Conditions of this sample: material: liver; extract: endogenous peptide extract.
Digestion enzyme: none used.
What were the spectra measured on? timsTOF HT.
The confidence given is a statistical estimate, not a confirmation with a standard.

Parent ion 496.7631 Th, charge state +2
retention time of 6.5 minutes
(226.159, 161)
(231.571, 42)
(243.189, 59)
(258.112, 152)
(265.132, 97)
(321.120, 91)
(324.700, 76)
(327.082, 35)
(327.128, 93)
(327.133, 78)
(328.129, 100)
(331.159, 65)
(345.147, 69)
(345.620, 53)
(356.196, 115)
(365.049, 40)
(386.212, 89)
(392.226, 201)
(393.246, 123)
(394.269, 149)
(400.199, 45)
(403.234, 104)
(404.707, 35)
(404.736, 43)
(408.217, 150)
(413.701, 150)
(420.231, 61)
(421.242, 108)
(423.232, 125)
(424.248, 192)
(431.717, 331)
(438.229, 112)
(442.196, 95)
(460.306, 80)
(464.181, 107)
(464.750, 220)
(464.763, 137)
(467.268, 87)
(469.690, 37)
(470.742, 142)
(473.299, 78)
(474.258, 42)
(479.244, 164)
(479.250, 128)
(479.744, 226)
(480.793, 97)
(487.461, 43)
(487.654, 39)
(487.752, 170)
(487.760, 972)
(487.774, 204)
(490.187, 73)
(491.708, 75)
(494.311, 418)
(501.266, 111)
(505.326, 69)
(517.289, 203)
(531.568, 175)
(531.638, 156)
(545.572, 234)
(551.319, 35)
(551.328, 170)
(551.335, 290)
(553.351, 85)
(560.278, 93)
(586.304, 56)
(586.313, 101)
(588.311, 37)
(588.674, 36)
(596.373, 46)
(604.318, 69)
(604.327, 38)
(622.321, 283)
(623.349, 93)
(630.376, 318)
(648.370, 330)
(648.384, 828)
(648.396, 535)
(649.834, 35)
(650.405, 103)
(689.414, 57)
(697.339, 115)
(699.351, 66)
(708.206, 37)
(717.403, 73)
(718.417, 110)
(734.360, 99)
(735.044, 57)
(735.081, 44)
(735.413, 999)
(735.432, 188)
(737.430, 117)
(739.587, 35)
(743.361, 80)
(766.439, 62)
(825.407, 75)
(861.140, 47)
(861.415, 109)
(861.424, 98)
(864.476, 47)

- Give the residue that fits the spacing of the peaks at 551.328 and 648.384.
  A gap of 97.056 fits proline (P), residue mass 97.053.

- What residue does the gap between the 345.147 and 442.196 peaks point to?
  Delta = 97.049; match: proline (P) (residue mass 97.053).

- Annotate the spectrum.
  - y4+, 494.31
- y5+, 551.33
- y6+, 648.38
- y6++, 324.70
- y7+, 735.41
- b2+, 258.11
- b3+, 345.15
- b4+, 442.20
- b8+, 861.42
- y7-H2O+, 717.40
- y8-H2O++, 423.23
- b3-H2O+, 327.13
- precursor-H2O++, 487.76
- int PGPKH, 517.29

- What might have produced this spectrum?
  EQSPGPKHL
Reliability: 0.98

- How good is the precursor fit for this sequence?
  The m/z calculates to 496.7616, so the error is +3.0 ppm.

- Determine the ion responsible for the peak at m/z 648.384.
  For m/z 648.384, the assignment is y6+: the last 6 residues (PGPKHL), charge 1+.